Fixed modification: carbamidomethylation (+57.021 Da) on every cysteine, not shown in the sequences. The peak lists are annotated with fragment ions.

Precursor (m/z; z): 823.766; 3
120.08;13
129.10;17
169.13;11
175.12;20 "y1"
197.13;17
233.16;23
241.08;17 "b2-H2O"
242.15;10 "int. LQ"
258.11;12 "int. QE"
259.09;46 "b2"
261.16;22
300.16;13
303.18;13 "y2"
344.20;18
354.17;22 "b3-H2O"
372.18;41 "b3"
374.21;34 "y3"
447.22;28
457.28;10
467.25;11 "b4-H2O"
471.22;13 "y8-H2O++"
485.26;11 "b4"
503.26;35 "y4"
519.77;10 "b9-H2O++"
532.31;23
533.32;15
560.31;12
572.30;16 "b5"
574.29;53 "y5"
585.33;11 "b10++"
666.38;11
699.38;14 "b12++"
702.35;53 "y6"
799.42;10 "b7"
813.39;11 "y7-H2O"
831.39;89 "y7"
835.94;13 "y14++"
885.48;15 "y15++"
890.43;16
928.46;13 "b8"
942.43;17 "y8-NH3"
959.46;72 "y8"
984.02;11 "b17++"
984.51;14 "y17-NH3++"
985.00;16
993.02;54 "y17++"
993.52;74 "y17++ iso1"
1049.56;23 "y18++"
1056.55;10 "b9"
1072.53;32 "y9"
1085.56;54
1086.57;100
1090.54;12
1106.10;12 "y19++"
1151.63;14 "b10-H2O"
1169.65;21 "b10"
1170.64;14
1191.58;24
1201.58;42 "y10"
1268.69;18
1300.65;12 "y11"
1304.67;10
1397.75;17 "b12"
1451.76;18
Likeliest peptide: EELLSQVEKLVELQEQAEAQR
Reliability: almost certain
Matched intensity: 66%
Bonds covered: 19 of 20
Neutral mass: 2468.276 Da
Stretches of unproven order: none

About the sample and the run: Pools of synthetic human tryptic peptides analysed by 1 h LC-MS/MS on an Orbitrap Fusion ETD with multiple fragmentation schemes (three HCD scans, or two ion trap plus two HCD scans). Recorded for this sample: run type: standard. Fragmentation | HCD. Material: synthetic peptides.